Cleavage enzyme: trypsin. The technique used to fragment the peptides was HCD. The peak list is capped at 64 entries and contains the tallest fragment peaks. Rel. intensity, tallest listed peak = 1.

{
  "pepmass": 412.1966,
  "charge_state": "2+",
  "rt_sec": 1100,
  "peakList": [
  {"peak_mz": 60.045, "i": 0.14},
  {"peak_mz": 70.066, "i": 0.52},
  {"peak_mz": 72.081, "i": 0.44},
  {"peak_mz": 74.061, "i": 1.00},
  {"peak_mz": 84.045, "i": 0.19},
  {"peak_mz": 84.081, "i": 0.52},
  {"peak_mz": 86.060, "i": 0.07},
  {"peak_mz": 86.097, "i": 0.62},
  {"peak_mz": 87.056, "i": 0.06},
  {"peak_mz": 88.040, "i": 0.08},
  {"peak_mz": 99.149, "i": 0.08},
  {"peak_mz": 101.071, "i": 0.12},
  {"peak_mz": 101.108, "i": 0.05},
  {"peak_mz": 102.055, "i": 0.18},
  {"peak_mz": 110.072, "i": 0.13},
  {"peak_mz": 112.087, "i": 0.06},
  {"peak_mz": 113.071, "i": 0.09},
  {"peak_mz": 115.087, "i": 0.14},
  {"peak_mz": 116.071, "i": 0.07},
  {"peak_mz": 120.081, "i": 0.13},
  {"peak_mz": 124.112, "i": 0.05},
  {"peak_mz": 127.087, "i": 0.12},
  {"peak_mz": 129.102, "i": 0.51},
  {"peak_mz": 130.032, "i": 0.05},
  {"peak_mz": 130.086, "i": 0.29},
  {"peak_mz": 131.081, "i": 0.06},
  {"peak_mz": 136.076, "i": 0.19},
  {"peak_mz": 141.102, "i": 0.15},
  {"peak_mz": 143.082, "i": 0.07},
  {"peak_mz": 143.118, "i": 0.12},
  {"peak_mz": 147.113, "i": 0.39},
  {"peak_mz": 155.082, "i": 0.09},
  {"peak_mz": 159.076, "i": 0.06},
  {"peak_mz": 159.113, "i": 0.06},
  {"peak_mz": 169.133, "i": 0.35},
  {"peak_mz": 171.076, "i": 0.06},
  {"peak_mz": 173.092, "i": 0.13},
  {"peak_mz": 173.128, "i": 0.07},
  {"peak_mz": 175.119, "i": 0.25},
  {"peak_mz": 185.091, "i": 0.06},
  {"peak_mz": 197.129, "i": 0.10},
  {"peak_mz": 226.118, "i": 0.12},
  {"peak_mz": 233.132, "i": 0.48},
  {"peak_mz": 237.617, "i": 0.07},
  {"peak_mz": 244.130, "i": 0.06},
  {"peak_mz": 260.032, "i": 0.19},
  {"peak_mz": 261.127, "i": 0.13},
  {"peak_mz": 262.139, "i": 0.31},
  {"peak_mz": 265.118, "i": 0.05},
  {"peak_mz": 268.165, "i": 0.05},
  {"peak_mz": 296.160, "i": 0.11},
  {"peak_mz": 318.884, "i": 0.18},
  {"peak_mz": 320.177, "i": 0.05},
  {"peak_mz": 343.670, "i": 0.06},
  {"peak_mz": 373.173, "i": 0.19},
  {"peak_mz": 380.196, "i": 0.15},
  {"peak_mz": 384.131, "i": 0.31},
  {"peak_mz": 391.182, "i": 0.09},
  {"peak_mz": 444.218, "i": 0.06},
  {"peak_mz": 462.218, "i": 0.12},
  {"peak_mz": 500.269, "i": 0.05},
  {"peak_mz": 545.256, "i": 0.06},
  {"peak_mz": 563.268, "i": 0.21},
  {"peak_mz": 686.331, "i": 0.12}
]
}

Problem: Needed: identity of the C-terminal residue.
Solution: K, lysine.

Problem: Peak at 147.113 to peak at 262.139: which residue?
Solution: The match is aspartate (D): gap 115.026, residue mass 115.027.

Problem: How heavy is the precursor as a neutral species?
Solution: 822.379 Da, from (m/z − 1.00728) × 2.

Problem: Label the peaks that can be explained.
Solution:
147.113	y1 +K
262.139	y2 +D
391.182	y3 +E
462.218	y4 +A
563.268	y5 +T
261.127	b2 +M[+15.9949]L
129.102	y1-H2O
130.086	y1-NH3
244.130	y2-H2O
373.173	y3-H2O
545.256	y5-H2O
197.129	b2-CH4SO
233.132	a2
380.196	precursor-CH4SO++
74.061	immonium T
84.045	immonium E-H2O
84.081	immonium K-NH3
86.097	immonium L/I
88.040	immonium D
101.108	immonium K
102.055	immonium E

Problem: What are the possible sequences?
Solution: M[+15.9949]LTAEDK
Chance of being right: 99%

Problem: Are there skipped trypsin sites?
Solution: No missed cleavages.

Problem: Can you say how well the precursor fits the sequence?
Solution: Theoretical m/z = 412.1969, thus error = -0.8 ppm.

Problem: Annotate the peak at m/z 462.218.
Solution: m/z 462.218 is labelled y4, which refers to the last 4 residues (AEDK), charge 1+.